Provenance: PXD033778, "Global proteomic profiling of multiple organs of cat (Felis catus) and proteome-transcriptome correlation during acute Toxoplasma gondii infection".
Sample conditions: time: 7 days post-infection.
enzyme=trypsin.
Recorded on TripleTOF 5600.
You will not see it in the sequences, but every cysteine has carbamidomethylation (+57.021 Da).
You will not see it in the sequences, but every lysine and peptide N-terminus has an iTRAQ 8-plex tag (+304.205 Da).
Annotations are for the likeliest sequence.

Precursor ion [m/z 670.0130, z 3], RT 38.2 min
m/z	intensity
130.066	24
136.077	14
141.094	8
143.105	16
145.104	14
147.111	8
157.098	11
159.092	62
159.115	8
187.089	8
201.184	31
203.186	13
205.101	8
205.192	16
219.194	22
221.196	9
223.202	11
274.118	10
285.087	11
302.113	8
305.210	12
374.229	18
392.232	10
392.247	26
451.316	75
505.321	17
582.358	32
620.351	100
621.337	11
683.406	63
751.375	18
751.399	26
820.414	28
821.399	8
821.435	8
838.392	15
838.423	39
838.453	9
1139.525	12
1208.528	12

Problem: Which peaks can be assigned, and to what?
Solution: immonium W 159.09; int SW 274.12; int WD 302.11; cleaved tag 305.21; b_1+ 392.25; y_1+ 451.32; b_2+ 505.32; y_2+ 582.36; b_3+ 620.35; y_3+ 683.41; b_4+ 751.40; b_5-H2O+ 820.41; b_5+ 838.42; b_7+ 1139.53; b_8-H2O+ 1208.53

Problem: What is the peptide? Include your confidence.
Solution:
* SIDMSWDSVTMK, probability 99%

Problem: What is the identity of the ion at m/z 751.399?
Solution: m/z 751.399 is identified as b_4+, representing the first 4 residues (SIDM), charge 1+.